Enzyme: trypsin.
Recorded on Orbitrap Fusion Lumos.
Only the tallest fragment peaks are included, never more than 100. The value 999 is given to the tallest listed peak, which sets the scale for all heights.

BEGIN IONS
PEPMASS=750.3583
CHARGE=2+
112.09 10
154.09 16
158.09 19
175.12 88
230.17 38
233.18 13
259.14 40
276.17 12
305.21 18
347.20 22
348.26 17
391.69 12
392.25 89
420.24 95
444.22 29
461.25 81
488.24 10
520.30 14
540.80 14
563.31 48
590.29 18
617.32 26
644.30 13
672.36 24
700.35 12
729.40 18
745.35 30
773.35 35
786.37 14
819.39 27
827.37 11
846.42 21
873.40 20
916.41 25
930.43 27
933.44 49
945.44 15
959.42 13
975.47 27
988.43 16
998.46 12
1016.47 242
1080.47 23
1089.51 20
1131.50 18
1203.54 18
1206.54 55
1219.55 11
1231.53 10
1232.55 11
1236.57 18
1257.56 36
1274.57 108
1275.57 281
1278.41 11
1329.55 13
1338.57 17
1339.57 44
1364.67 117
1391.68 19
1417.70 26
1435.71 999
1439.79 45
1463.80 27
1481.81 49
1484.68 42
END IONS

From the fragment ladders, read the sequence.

In neutral form, the 2+ precursor at m/z 750.3583 has a mass of 1498.702 Da.

y ions read from the C-terminal end; the starting point is water plus a proton (19.018):
y1 175.12: +156.10 = R
y2 276.17: +101.05 = T
y3 347.20: +71.03 = A
y4 461.25: +114.05 = N
y5 590.29: +129.04 = E
y7 819.39: +229.10 = possibly Q + T (order not shown)
y8 933.44: +114.05 = N
y9 1080.47: +147.03 = M(+15.99)
From the end of the y ladder to the whole peptide (MH+): 419.24 = D with the terminal +304.21

From these steps alone: (+304.21)-DM(+15.99)N[229.10]ENATR.

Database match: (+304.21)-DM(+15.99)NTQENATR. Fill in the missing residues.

Gap 229.10 -> TQ (229.106)
Calculated mass 1498.701 Da; observed 1498.702 Da.

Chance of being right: 99%
Annotated peaks:
112.09: imm(R-NH3)
158.09: y1-NH3
175.12: y1
259.14: y2-NH3
276.17: y2
305.21: cleaved tag
347.20: y3
392.25: a1
420.24: b1
444.22: y4-NH3
461.25: y4
590.29: y5
617.32: b3-CH4SO
819.39: y7
846.42: b5-CH4SO
916.41: y8-NH3
933.44: y8
975.47: b6-CH4SO
1016.47: y9-CH4SO
1080.47: y9
1089.51: b7-CH4SO
1206.54: b8-H2O